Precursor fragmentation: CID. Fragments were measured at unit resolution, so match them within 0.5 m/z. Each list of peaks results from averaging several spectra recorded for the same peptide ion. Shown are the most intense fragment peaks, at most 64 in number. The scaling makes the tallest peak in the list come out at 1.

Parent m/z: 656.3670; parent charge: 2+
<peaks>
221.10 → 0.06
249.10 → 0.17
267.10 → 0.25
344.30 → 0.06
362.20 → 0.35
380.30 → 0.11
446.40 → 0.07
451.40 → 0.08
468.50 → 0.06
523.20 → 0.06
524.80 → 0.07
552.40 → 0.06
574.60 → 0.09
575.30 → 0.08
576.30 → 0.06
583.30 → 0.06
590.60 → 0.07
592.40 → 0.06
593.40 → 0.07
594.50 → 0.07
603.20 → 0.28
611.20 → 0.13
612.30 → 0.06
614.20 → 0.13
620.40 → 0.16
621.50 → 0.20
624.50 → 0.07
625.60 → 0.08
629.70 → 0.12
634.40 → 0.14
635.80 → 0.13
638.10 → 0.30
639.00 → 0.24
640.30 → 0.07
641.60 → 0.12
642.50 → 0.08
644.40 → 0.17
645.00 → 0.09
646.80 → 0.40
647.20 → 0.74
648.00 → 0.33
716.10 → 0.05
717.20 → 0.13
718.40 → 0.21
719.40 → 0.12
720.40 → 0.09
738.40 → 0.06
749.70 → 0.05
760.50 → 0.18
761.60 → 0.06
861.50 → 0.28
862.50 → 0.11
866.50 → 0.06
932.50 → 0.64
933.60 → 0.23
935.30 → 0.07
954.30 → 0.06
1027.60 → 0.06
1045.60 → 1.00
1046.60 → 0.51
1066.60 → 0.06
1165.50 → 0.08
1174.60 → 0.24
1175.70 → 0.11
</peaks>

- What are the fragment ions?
  249.10 -> b_2-H2O | 267.10 -> b_2 | 362.20 -> b_3-H2O | 380.30 -> b_3 | 446.40 -> y_4 | 523.20 -> y_10 2+ | 552.40 -> b_5 | 583.30 -> b_11 2+ | 647.20 -> parent-H2O 2+ | 738.40 -> b_7 | 760.50 -> y_7 | 761.60 -> y_7 iso1 | 861.50 -> y_8 | 862.50 -> y_8 iso1 | 866.50 -> b_8 | 932.50 -> y_9 | 933.60 -> y_9 iso1 | 1027.60 -> y_10-H2O | 1045.60 -> y_10 | 1046.60 -> y_10 iso1 | 1066.60 -> b_10 | 1165.50 -> b_11 | 1174.60 -> y_11 | 1175.70 -> y_11 iso1

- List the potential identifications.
  HEIATSVQSIVK
ID confidence: 0.99
Could also be: nothing close

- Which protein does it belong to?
  Dehydrodolichyl diphosphate synthase complex subunit SPAC4D7.04c (SPAC4D7.04c, O14171), residues 169 to 180.

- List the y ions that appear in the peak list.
  y4, y7, y8, y9, y10 and y11.

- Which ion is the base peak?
  The ion observed at m/z 1045.60 is y_10. It represents the last 10 residues (IATSVQSIVK), charge 1+.

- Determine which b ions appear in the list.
  b2, b3, b5, b7, b8, b10 and b11.